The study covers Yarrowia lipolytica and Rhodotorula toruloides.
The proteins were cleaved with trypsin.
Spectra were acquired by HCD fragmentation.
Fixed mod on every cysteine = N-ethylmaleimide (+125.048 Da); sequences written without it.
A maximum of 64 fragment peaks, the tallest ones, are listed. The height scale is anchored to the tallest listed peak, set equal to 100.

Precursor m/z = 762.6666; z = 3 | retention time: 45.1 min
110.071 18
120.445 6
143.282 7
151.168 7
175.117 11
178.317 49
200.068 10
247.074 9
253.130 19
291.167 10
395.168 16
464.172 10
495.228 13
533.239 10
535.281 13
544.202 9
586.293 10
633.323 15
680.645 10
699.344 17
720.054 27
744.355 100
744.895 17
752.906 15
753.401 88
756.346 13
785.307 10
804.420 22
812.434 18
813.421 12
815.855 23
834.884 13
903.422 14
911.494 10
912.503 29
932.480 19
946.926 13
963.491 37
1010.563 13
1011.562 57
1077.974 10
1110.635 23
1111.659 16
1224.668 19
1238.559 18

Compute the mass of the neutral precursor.
2284.978 Da, calculated as (m/z − 1.00728) × 3.

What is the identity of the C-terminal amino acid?
Arginine, R.

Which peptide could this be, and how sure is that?
- MN[+0.9840]FSHGSYEYHQSVIDNTR | confident, 99%

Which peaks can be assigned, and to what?
804.420 -> y7; 932.480 -> y8; 110.071 -> imm(H); 903.422 -> y15++; 946.926 -> y16++; 834.884 -> y14++; 535.281 -> y9++; 175.117 -> y1; 785.307 -> b13++; 1077.974 -> y18++; 680.645 -> y17+++; 247.074 -> b2